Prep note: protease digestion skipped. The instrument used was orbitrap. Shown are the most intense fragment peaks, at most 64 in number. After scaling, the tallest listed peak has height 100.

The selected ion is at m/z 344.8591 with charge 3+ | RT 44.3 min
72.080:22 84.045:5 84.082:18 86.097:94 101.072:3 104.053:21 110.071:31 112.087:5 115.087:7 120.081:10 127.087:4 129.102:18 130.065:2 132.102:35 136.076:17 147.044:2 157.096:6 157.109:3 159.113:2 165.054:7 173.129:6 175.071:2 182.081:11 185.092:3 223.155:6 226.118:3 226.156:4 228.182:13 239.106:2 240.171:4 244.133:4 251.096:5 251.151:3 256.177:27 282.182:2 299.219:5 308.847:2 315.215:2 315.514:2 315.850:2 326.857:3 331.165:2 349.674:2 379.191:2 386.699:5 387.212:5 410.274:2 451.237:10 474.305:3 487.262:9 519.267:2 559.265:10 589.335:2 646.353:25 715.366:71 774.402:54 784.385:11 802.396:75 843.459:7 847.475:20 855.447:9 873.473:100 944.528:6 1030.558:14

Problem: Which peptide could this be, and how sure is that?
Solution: RVMGDRSVL, probability 99%

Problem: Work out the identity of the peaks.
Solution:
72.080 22 imm. V
84.045 5 unknown
84.082 18 unknown
86.097 94 imm. L/I
101.072 3 unknown
104.053 21 imm. M
110.071 31 unknown
112.087 5 imm. R-NH3
115.087 7 unknown
120.081 10 b2-NH3^2
127.087 4 unknown
129.102 18 unknown
130.065 2 unknown
132.102 35 y1
136.076 17 unknown
147.044 2 unknown
157.096 6 unknown
157.109 3 unknown
159.113 2 unknown
165.054 7 unknown
173.129 6 unknown
175.071 2 unknown
182.081 11 unknown
185.092 3 unknown
223.155 6 unknown
226.118 3 unknown
226.156 4 unknown
228.182 13 a2
239.106 2 unknown
240.171 4 unknown
244.133 4 unknown
251.096 5 unknown
251.151 3 unknown
256.177 27 b2
282.182 2 unknown
299.219 5 unknown
308.847 2 unknown
315.215 2 unknown
315.514 2 unknown
315.850 2 unknown
326.857 3 unknown
331.165 2 unknown
349.674 2 b6-NH3^2
379.191 2 unknown
386.699 5 unknown
387.212 5 b3
410.274 2 unknown
451.237 10 b8^2
474.305 3 y4
487.262 9 unknown
519.267 2 unknown
559.265 10 b5
589.335 2 y5
646.353 25 y6
715.366 71 b6
774.402 54 a7
784.385 11 b7-H2O
802.396 75 b7
843.459 7 unknown
847.475 20 unknown
855.447 9 unknown
873.473 100 unknown
944.528 6 unknown
1030.558 14 unknown

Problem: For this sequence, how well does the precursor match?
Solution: The mass error is +0.8 ppm, as the calculated m/z is 344.8588.

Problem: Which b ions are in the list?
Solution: b2, b3, b5, b6, b7 and b8.